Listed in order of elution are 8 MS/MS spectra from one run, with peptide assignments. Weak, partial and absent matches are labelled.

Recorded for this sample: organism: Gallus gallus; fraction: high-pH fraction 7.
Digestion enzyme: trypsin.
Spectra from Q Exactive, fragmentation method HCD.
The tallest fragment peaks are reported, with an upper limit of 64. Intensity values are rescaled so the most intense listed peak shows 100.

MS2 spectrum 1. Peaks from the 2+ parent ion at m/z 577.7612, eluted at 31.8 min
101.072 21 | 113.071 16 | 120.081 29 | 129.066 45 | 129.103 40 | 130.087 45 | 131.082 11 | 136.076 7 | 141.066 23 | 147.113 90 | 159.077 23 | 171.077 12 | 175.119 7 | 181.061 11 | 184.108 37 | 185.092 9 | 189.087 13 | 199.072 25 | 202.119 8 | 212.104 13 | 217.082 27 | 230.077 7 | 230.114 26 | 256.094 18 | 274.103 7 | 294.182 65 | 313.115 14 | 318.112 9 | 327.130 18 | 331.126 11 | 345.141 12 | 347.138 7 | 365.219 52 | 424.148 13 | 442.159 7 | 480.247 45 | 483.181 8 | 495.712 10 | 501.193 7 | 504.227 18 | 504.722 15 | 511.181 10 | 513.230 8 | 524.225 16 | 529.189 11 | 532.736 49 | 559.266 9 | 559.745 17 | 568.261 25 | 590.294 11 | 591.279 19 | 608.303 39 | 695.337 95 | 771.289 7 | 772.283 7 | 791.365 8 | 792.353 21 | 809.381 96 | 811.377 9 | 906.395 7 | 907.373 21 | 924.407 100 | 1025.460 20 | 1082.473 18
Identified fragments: y1 at 147.113 | y2 at 294.182 | y3 at 365.219 | y4 at 480.247 | y5 at 608.303 | y6 at 695.337 | y7 at 809.381 | y8 at 924.407 | y9 at 1025.460 | y9^2 at 513.230 | y10 at 1082.473 | b2 at 129.066 | b3 at 230.114 | b4 at 345.141 | y1-H2O at 129.103 | y1-NH3 at 130.087 | y5-H2O at 590.294 | y5-NH3 at 591.279 | y7-H2O at 791.365 | y7-NH3 at 792.353 | y8-H2O at 906.395 | y8-NH3 at 907.373 | y9-H2O^2 at 504.227 | y9-NH3^2 at 504.722 | y10-H2O^2 at 532.736 | b3-H2O at 212.104 | b4-H2O at 327.130 | b5-NH3 at 442.159 | b6-NH3 at 529.189 | b8-H2O at 771.289 | b8-NH3 at 772.283 | a2 at 101.072 | a3 at 202.119 | parent-H2O^2 at 568.261 | int. GT-CO at 131.082 | int. GT-H2O at 141.066 | int. GT at 159.077 | int. TD-CO at 189.087 | int. TD-H2O at 199.072 | int. TD at 217.082 | int. DN at 230.077 | int. GTD-H2O at 256.094 | int. GTD at 274.103 | int. TDN-H2O at 313.115 | int. TDN at 331.126 | imm. F at 120.081
Likeliest peptide: AGTDNSQDAFK via the M+1 peak, probability 99%
Theoretical neutral mass: 1152.5047 Da
Intensity explained: 86%
Bond coverage: 10 of 10
Source protein: DNA-binding protein Ikaros (IKZF1, O42410)
Residues: 439-449
Residues whose order the peaks leave open: none

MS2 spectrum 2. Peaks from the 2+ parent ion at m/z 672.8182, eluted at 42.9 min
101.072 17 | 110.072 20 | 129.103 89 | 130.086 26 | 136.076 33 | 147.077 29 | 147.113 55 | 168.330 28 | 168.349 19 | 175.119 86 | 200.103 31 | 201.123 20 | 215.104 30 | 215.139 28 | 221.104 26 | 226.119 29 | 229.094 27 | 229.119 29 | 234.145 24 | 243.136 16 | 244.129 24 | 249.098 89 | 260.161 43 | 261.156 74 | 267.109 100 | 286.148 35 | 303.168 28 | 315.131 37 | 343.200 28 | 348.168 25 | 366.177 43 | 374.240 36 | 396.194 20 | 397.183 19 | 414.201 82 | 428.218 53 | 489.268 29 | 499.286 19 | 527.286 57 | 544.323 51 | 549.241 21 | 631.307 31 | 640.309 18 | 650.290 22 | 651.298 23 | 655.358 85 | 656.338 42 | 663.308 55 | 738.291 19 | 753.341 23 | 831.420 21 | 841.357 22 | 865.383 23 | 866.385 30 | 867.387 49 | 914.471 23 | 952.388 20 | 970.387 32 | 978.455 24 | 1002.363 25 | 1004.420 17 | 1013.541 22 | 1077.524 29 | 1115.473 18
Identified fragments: y1 at 147.113 | y2 at 261.156 | y3 at 374.240 | y4 at 489.268 | y7 at 831.420 | y8 at 978.455 | y9 at 1077.524 | b2 at 267.109 | b3 at 366.177 | b8 at 970.387 | y1-H2O at 129.103 | y1-NH3 at 130.086 | y2-NH3 at 244.129 | b2-H2O at 249.098 | b3-H2O at 348.168 | b6-H2O at 738.291 | b8-H2O at 952.388 | parent-H2O^2 at 663.308 | imm. H at 110.072
Likeliest peptide: EHVM(+15.99)NEVDINK via the M+1 peak, probability 99%
Theoretical neutral mass: 1342.6187 Da
Intensity explained: 36%
Bond coverage: 7 of 10
Residues whose order the peaks leave open: E1-H2, N5-V7

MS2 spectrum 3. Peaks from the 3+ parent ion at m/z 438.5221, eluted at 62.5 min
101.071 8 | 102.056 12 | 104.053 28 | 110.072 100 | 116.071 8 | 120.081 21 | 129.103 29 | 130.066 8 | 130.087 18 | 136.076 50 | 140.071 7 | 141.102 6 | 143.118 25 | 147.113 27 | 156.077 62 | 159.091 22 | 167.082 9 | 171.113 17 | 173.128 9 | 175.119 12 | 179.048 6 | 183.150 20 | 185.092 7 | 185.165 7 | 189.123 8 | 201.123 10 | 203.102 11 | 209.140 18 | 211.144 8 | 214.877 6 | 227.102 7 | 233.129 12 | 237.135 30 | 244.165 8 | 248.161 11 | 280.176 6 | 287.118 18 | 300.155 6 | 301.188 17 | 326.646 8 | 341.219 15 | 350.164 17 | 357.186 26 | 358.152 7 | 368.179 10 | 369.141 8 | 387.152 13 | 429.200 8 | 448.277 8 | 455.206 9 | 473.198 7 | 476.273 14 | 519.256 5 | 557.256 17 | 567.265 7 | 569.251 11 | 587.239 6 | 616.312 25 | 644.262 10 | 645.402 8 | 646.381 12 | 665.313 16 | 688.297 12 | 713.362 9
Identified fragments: y1 at 156.077 | y2 at 287.118 | y3 at 473.198 | y4 at 587.239 | y5 at 644.262 | b2 at 237.135 | b3 at 368.179 | b4 at 455.206 | b5 at 569.251 | b3-H2O at 350.164 | b6-H2O^2 at 326.646 | a2 at 209.140 | int. GNW at 358.152 | imm. M at 104.053 | imm. H at 110.072 | imm. W at 159.091
Likeliest peptide: HVMSNTGNWMH, probability 99%
Theoretical neutral mass: 1312.5441 Da
Precursor mass error: +0.3 ppm
Intensity explained: 37%
Bond coverage: 9 of 10
Residues whose order the peaks leave open: H1-V2

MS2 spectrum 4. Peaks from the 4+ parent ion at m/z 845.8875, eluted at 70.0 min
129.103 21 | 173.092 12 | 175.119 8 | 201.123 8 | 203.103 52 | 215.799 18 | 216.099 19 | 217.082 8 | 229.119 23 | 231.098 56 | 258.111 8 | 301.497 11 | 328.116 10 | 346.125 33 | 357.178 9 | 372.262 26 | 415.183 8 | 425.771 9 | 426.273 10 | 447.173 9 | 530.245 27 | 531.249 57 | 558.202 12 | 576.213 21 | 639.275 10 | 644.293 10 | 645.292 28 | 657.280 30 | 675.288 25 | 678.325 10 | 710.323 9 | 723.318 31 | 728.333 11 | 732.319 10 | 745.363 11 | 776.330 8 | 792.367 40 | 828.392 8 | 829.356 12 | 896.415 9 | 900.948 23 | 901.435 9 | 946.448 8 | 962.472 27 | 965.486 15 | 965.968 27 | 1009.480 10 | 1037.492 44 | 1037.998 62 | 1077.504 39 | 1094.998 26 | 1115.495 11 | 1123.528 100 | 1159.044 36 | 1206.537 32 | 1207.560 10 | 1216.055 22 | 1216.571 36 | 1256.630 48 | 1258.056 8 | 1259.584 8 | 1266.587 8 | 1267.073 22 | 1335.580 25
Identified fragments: y3 at 372.262 | y6 at 745.363 | y11 at 1256.630 | y16^2 at 900.948 | y17^2 at 965.486 | y19^2 at 1037.492 | y20^2 at 1094.998 | y21^2 at 1123.528 | y22^2 at 1159.044 | y23^2 at 1216.055 | y24^2 at 1266.587 | b2 at 231.098 | b3 at 346.125 | b4 at 447.173 | b5 at 576.213 | b6 at 675.288 | b7 at 776.330 | y1-H2O at 129.103 | y6-NH3 at 728.333 | y23-NH3^2 at 1207.560 | y24-NH3^2 at 1258.056 | b3-H2O at 328.116 | b5-H2O at 558.202 | b6-H2O at 657.280 | b8-H2O at 829.356 | b11-H2O at 1115.495 | a2 at 203.103 | int. TA at 173.092 | int. VT at 201.123 | int. TN at 216.099 | int. DT at 217.082 | int. EV at 229.119 | y19^2 iso1 at 1037.998
Likeliest peptide: TEDTEVTATNAGDGSEDATEKPTLAEDEEPKK via the M+2 peak, probability 98%
Theoretical neutral mass: 3377.5118 Da
Intensity explained: 59%
Bond coverage: 17 of 31
Source protein: RNA cytosine-C(5)-methyltransferase NSUN2 (NSUN2, Q5ZLV4)
Residues: 450-481
Residues whose order the peaks leave open: T1-E2, G14-S15, D17-K21, P22-E26, D27-E29, P30-K32

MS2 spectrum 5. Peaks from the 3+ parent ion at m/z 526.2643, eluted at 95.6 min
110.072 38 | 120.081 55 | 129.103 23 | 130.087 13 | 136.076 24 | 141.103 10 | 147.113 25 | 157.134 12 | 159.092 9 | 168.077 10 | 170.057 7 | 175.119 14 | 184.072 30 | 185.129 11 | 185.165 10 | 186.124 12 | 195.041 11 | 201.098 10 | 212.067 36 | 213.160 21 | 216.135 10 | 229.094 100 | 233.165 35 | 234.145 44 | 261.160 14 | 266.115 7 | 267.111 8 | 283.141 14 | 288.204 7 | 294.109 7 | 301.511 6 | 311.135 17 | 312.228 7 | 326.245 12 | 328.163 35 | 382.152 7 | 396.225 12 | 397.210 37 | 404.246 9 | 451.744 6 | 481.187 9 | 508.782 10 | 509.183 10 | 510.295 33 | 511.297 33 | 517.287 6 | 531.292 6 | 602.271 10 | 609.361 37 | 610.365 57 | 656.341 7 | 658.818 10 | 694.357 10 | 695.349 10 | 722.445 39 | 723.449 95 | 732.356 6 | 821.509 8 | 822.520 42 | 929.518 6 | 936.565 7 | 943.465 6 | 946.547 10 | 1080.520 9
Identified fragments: y1 at 147.113 | y2 at 234.145 | y4 at 404.246 | y6 at 656.341 | y10^2 at 602.271 | y11^2 at 658.818 | y12^2 at 732.356 | b2 at 261.160 | y1-H2O at 129.103 | y1-NH3 at 130.087 | y2-H2O at 216.135 | a2 at 233.165 | imm. H at 110.072 | imm. F at 120.081 | imm. W at 159.092
Likeliest peptide: IFINNEW(+3.99)HDAVSK, probability 50%; LFINNEW(+3.99)HDAVSK, probability 20%

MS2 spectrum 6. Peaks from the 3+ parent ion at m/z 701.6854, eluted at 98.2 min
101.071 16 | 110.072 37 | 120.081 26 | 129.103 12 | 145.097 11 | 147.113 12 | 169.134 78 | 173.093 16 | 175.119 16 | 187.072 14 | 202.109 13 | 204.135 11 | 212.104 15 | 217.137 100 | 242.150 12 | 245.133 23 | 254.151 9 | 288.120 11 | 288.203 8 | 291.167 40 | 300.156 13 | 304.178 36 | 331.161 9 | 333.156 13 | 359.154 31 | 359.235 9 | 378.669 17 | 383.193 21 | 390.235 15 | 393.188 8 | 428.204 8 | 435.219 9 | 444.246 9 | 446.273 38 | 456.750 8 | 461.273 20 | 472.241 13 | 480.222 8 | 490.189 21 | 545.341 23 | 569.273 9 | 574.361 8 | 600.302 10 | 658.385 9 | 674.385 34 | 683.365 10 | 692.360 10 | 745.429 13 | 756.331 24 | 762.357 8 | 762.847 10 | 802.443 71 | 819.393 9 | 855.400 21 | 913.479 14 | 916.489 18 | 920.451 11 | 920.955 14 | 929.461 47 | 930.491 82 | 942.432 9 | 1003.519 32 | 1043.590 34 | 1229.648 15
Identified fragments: y1 at 147.113 | y2 at 204.135 | y3 at 291.167 | y4 at 390.235 | y5 at 461.273 | y6 at 574.361 | y8 at 745.429 | y10 at 916.489 | y11 at 1003.519 | y19^2 at 929.461 | b2 at 245.133 | y1-H2O at 129.103 | y5-NH3 at 444.246 | y19-H2O^2 at 920.451 | y19-NH3^2 at 920.955 | b15-NH3^2 at 756.331 | a2 at 217.137 | int. PASH at 393.188 | int. PASHS at 480.222 | imm. H at 110.072 | imm. F at 120.081
Likeliest peptide: IMPASHSFEVSGNGNLAVSGK via the M+1 peak, probability 98%
Theoretical neutral mass: 2101.0262 Da
Intensity explained: 37%
Bond coverage: 10 of 20
Source protein: Fatty acid synthase (FASN, P12276)
Residues: 937-957
Residues whose order the peaks leave open: I1-M2, P3-V10, G12-N13, G14-N15

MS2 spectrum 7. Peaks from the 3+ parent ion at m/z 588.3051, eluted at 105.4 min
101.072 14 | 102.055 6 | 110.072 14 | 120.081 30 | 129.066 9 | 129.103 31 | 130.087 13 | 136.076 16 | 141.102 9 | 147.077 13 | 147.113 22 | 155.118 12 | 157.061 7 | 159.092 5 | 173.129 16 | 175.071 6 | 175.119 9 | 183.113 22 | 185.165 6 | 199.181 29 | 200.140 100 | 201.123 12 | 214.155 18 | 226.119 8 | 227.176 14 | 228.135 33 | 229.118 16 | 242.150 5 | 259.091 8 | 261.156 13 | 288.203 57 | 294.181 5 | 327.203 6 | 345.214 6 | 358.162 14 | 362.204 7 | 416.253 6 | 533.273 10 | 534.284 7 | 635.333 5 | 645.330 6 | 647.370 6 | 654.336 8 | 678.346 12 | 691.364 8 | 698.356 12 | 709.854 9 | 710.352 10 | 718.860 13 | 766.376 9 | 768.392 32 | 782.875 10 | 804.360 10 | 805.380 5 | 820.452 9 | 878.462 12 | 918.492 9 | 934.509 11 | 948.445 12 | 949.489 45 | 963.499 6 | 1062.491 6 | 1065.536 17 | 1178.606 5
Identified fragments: y1 at 147.113 | y2 at 261.156 | y5 at 534.284 | y6 at 635.333 | y7 at 766.376 | y10 at 1065.536 | y10^2 at 533.273 | y12^2 at 654.336 | y13^2 at 718.860 | y14^2 at 768.392 | b2 at 228.135 | b3 at 327.203 | y1-H2O at 129.103 | y1-NH3 at 130.087 | y12-H2O^2 at 645.330 | y13-H2O^2 at 709.854 | a2 at 200.140 | int. VEE at 358.162 | imm. E at 102.055 | y13-H2O^2 iso1 at 710.352
Likeliest peptide: NIVEELGGK(+57.02)MTTTANK, probability 70%

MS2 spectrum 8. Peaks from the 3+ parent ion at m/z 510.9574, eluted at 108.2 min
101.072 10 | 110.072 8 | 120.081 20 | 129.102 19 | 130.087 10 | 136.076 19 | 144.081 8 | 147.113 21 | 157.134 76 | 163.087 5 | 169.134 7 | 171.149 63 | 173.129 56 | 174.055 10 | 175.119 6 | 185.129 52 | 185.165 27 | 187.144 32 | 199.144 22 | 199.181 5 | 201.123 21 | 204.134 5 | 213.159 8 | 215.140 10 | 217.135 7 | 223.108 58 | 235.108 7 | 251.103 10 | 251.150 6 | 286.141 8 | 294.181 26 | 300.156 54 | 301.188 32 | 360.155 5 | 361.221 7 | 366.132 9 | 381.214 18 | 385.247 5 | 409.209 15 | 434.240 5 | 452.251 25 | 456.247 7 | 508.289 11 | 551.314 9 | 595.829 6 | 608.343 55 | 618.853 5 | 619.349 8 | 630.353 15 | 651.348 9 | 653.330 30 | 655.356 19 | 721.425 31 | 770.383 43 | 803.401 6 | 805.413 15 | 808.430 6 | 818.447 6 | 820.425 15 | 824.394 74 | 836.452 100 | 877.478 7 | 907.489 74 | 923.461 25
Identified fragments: y1 at 147.113 | y7 at 877.478 | y10^2 at 595.829 | b2 at 213.159 | y1-H2O at 129.102 | y1-NH3 at 130.087 | y11-NH3^2 at 651.348 | b11-H2O^2 at 619.349 | a2 at 185.165 | imm. Q at 101.072
Likeliest peptide: VLQALEGLK(+57.02)M(+15.99)VEK, probability 35%